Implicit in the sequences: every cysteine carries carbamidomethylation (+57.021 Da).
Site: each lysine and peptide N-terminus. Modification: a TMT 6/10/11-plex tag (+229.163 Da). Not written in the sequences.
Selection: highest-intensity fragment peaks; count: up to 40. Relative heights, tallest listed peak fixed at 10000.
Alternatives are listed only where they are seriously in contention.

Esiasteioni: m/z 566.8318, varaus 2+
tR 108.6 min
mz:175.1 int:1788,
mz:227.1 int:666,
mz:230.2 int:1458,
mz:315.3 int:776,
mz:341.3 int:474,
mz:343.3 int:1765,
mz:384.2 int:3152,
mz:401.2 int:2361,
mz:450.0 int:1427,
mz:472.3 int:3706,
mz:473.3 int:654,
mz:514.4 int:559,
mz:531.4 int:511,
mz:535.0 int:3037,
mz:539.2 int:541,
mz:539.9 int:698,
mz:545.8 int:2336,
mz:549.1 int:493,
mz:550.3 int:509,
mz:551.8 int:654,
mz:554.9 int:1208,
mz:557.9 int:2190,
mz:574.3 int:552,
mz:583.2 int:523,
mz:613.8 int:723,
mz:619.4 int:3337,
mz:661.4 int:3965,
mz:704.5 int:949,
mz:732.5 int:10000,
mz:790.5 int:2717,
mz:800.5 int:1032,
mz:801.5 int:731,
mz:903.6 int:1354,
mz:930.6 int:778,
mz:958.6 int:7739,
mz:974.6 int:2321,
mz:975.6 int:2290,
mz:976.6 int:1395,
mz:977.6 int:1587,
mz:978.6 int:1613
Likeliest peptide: LEFLPER
Conf.: firm, 99%
Molecular formula: C50[13C]4H86N11[15N]O14 | Calculated mass: 1131.6491 Da | Precursor mass error: -0.0 ppm | Explained intensity: 61% | Bond coverage: 5 of 6 | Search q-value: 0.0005 | Protein: RNA polymerase II-associated protein 1 (RPAP1, Q9BWH6) | Protein positions: 1009-1015 | Taxon: Homo sapiens | Observed mass: 1131.649 Da | Order not shown by the fragments: P5-E6
Annotated peaks:
mz:175.1 int:1788 = y1,
mz:227.1 int:666 = none,
mz:230.2 int:1458 = none,
mz:315.3 int:776 = a1,
mz:341.3 int:474 = none,
mz:343.3 int:1765 = b1,
mz:384.2 int:3152 = y3-17,
mz:401.2 int:2361 = y3,
mz:450.0 int:1427 = none,
mz:472.3 int:3706 = b2,
mz:473.3 int:654 = b2 iso1,
mz:514.4 int:559 = y4,
mz:531.4 int:511 = none,
mz:535.0 int:3037 = none,
mz:539.2 int:541 = none,
mz:539.9 int:698 = none,
mz:545.8 int:2336 = none,
mz:549.1 int:493 = none,
mz:550.3 int:509 = none,
mz:551.8 int:654 = none,
mz:554.9 int:1208 = none,
mz:557.9 int:2190 = precursor-18^2,
mz:574.3 int:552 = none,
mz:583.2 int:523 = none,
mz:613.8 int:723 = none,
mz:619.4 int:3337 = b3,
mz:661.4 int:3965 = y5,
mz:704.5 int:949 = none,
mz:732.5 int:10000 = b4,
mz:790.5 int:2717 = y6,
mz:800.5 int:1032 = none,
mz:801.5 int:731 = none,
mz:903.6 int:1354 = none,
mz:930.6 int:778 = a6,
mz:958.6 int:7739 = b6,
mz:974.6 int:2321 = none,
mz:975.6 int:2290 = none,
mz:976.6 int:1395 = none,
mz:977.6 int:1587 = none,
mz:978.6 int:1613 = none

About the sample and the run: Organism of origin: Homo sapiens. Sample conditions: run type: fraction series; strain: Jurkat; material: cells; health: T-cell acute lymphoblastic leukemia cell line; time: 4 hours; tmt channels: vehicle (DMSO) x3, ALV1 1 µM, ALV2 1 µM; fraction: 22. Peptides were generated by digestion with trypsin. Acquisition details: instrument Orbitrap Fusion Lumos, fragmentation CID. Fragment tolerance: 0.5 m/z.